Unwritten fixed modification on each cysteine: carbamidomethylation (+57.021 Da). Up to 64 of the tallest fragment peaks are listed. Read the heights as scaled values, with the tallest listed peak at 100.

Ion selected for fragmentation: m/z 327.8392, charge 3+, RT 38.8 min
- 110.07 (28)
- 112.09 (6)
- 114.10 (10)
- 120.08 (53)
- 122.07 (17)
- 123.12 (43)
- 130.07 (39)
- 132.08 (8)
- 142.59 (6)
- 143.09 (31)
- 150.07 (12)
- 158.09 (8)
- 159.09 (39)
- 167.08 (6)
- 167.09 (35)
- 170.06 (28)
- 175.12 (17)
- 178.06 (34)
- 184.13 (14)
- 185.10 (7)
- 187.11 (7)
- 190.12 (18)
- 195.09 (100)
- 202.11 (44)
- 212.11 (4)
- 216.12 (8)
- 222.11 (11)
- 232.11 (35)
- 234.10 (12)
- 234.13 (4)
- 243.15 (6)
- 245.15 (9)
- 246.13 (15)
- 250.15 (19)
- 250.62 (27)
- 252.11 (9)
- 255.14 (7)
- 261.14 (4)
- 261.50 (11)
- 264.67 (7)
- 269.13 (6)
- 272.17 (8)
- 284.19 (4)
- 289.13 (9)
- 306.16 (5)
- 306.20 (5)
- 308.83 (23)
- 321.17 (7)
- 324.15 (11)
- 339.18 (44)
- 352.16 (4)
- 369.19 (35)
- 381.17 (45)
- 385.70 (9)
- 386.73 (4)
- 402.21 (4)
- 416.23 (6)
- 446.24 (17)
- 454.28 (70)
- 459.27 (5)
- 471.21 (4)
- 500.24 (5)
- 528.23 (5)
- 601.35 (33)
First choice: GHWFLS[Dehydrated]PR (confidence 0.90)
Mods: dehydration on S6
Calculated monoisotopic mass: 980.4981 Da
Error: -2.3 ppm
Share of listed intensity explained: 42%
Bonds covered: 6 of 7
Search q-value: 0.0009
Precursor neutral mass: 980.496 Da
Fragment assignments: imm(H) at 110.07; imm(R-NH3) at 112.09; imm(F) at 120.08; y1-NH3+ at 158.09; imm(W) at 159.09; a2+ at 167.09; y1+ at 175.12; b2+ at 195.09; y2-NH3+ at 255.14; y2+ at 272.17; y7+++ at 308.83; b3+ at 381.17; y6-NH3++ at 385.70; y4+ at 454.28; internal-HWF at 471.21; a4+ at 500.24; b4+ at 528.23; y5+ at 601.35

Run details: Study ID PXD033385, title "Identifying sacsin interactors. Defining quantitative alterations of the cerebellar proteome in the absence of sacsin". Species in the dataset: Homo sapiens and Mus musculus. The sample: strain: C57BL/6; material: cerebellum; genotype: wild type; extract: whole tissue lysate (8 M urea); method: Orbitrap Exploris 480. The sample was digested using trypsin. For these spectra the fragmentation method was HCD.